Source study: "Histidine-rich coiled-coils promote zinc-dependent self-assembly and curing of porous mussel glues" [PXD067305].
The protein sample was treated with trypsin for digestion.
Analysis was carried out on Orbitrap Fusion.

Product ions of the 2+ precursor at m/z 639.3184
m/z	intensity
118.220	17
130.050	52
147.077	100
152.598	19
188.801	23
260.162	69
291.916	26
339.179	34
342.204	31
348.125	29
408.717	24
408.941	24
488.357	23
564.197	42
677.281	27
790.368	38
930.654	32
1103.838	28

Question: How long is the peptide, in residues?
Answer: Residue count: 11.

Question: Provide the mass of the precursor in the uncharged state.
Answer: It comes to 1276.622 Da, via (m/z − 1.00728) × 2.

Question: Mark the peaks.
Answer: y1-NH3 130.050; y1 147.077; y2 260.162; LVE internal 342.204; M[Oxidation]EA internal 348.125; b5 564.197; b6 677.281; b7 790.368

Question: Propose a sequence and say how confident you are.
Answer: SEM[Oxidation]EAILVELQ 99%

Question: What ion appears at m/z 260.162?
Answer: The peak at m/z 260.162 belongs to y2, i.e. the last 2 residues (LQ), charge 1+.

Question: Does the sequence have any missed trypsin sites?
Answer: None present.

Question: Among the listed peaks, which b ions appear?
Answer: b5, b6 and b7.

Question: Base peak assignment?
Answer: Identity of m/z 147.077: y1 - the last residue (Q), charge 1+.